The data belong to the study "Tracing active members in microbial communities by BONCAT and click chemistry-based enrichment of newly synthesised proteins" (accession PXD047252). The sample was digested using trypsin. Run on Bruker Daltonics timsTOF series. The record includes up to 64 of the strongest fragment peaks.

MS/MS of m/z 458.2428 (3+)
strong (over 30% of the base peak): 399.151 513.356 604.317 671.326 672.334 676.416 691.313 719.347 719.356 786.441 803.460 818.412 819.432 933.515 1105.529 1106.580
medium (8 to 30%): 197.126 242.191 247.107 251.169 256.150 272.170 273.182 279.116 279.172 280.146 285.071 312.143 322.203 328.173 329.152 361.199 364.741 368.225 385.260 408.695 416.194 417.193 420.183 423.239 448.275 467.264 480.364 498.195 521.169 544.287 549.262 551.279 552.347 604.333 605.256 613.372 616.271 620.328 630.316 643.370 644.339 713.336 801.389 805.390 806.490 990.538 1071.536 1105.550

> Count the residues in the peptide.
Its length is 12 residues.

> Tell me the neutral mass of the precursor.
Multiplying (m/z − 1.00728) by 3 gives a neutral mass of 1371.707 Da.

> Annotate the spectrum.
y2 (272.17), y3 (385.26), y4 (513.36), y5 (676.42), y7 (933.52), y7(2+) (467.26), y8 (990.54), y9 (1105.55), y11(2+) (630.32), b10(2+) (551.28), y3-17 (368.23), y9-18(2+) (544.29), internal-PDGE (399.15)

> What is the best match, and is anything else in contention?
IGPDGEQYKLPR (confidence 0.99)

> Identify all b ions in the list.
b10.

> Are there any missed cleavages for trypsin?
It contains 1, located after K9.

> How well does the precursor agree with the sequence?
The calculated m/z comes out at 458.2455, for an error of -5.9 ppm.